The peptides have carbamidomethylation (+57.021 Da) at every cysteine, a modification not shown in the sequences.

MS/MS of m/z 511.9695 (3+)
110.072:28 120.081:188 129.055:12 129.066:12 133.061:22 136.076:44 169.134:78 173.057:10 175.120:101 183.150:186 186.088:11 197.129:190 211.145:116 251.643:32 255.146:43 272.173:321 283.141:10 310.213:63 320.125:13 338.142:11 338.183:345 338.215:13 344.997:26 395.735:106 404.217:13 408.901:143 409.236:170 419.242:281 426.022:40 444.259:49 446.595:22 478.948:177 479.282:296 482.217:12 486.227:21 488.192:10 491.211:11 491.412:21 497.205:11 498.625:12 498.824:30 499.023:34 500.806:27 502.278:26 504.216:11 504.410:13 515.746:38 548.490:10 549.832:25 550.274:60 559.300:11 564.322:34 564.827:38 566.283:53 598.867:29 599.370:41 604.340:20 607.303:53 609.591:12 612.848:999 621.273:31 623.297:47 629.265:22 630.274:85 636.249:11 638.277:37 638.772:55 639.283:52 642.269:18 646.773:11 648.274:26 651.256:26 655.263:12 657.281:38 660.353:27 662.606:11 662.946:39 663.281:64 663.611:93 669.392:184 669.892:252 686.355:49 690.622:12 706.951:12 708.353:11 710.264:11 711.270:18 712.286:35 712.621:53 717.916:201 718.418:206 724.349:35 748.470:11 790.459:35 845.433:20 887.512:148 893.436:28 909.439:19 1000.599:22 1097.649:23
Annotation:
imm(Y): 136.076
a2: 169.134
y1: 175.120
b2: 197.129
b3: 310.213
y2: 338.183
y10+++: 408.901
y10+++ isotope: 409.236
y11+++: 446.595
y12+++: 478.948
y12+++ isotope: 479.282
y9++: 564.322
y9++ isotope: 564.827
b11++: 598.867
b11++ isotope: 599.370
y10-NH3++: 604.340
y10++: 612.848
y5-H2O: 660.353
y11++: 669.392
y11++ isotope: 669.892
y12++: 717.916
y12++ isotope: 718.418
Peptide call: VPIPPRPVKPDYR
Posterior probability: 99%
Modified residues: none | Monoisotopic mass: 1532.8827 Da | Mass error: +2.6 ppm | Bonds covered: 6 of 12 | Organism: Homo sapiens

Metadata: The sample was sourced from Homo sapiens. The proteins had been digested by trypsin. Fragmentation used: HCD.